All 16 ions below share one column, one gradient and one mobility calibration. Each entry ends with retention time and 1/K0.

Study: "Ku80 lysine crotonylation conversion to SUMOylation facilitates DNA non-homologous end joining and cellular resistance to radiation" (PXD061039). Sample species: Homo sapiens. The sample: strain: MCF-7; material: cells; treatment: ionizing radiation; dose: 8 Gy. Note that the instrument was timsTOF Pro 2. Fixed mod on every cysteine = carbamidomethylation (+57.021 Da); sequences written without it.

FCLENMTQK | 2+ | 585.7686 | 26.3 min | 0.910
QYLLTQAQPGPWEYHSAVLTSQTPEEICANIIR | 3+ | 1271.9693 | 73.3 min | 1.138
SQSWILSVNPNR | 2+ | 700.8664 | 42.4 min | 0.984
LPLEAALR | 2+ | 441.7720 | 31.5 min | 0.810
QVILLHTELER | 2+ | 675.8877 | 30.0 min | 1.010
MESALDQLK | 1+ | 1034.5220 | 23.3 min | 1.208
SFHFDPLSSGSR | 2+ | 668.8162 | 30.7 min | 0.961
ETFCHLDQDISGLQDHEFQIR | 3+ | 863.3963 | 51.9 min | 1.055
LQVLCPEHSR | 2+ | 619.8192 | 10.4 min | 0.951
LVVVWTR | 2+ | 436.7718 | 32.5 min | 0.806
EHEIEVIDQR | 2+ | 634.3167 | 22.8 min | 0.934
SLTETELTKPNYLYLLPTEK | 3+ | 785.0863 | 61.5 min | 0.941
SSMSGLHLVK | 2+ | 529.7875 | 13.8 min | 0.904
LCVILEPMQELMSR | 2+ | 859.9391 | 77.6 min | 1.124
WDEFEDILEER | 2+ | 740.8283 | 63.3 min | 1.009
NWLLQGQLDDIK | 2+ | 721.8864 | 58.7 min | 1.043